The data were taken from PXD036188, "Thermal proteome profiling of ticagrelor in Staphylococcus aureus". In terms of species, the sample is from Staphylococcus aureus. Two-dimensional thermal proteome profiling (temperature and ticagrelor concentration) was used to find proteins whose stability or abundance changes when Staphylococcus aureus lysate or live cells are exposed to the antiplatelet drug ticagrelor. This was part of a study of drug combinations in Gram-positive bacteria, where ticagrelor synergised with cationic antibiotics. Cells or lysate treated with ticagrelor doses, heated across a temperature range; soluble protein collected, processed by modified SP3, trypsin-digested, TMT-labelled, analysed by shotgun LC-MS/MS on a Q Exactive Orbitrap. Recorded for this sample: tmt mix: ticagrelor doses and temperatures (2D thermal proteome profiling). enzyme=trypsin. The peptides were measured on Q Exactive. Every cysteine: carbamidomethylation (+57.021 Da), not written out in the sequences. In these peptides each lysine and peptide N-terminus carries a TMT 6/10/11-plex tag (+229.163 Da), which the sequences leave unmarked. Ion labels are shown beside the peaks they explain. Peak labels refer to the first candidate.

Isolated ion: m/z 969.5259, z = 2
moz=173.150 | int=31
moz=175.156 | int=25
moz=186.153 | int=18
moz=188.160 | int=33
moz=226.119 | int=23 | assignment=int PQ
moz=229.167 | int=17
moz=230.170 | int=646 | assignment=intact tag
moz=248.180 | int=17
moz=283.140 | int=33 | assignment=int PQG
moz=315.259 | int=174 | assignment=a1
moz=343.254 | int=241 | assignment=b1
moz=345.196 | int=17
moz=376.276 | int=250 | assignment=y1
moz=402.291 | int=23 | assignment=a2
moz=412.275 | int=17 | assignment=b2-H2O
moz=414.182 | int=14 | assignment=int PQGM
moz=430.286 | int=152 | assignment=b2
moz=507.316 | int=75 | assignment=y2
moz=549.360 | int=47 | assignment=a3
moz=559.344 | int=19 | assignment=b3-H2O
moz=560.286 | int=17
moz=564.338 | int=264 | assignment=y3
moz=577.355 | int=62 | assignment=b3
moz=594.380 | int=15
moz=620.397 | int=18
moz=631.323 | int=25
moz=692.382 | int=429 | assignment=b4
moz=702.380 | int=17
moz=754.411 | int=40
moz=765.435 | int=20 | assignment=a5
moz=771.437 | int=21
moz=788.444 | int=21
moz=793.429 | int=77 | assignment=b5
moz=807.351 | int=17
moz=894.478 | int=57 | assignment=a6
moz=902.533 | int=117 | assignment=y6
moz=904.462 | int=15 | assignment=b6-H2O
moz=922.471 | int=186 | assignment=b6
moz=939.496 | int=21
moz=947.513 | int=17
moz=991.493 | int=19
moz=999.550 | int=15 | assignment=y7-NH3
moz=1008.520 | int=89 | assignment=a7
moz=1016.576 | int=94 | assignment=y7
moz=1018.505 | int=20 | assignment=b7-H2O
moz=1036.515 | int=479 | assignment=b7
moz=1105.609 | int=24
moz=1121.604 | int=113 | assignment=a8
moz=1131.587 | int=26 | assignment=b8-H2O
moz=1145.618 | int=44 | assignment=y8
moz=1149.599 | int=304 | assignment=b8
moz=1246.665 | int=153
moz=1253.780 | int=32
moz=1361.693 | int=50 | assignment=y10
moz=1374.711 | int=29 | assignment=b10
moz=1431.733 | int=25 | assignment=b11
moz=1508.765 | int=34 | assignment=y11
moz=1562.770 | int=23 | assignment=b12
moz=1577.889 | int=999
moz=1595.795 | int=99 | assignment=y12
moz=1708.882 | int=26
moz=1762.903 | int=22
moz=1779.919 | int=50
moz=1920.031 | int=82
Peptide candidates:
* ISFDTENLPQGMK [firm, 99%]
Modified residues: only the fixed ones
Molecular formula: C80[13C]8H142N18[15N]2O26S
Explained intensity: 71%
Bond coverage: 11 of 12
Precursor neutral mass: 1937.037 Da
Order not fixed by the main ion series: P9-Q10